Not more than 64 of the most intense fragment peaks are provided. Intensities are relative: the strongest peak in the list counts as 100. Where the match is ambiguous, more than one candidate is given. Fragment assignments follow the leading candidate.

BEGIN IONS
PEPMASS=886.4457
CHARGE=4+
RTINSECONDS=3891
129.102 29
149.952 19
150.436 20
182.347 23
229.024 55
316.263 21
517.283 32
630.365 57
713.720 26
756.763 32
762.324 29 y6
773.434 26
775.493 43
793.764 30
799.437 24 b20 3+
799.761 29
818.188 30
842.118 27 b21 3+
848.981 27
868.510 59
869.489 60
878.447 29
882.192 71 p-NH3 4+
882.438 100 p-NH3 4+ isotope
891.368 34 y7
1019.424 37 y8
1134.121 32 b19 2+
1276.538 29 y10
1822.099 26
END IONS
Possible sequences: {"KLNLSSRIRQLEEEKNSLQEQQEEEEEAR": 0.90}
Chemical formula: C145H244N46O57
Monoisotopic mass: 3541.7608 Da
Precursor mass error: -2.0 ppm
Bond coverage: 5 of 28
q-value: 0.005
Protein's organism: Homo sapiens
Order taken from the database: K1-Q19, E24-R29

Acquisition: Source species: Homo sapiens. Recorded for this sample: material: frontal cortex; clinical group: Alzheimer's disease. Digestion was done with Lys-N. Instrument used: Orbitrap Eclipse. Fragmentation used: HCD.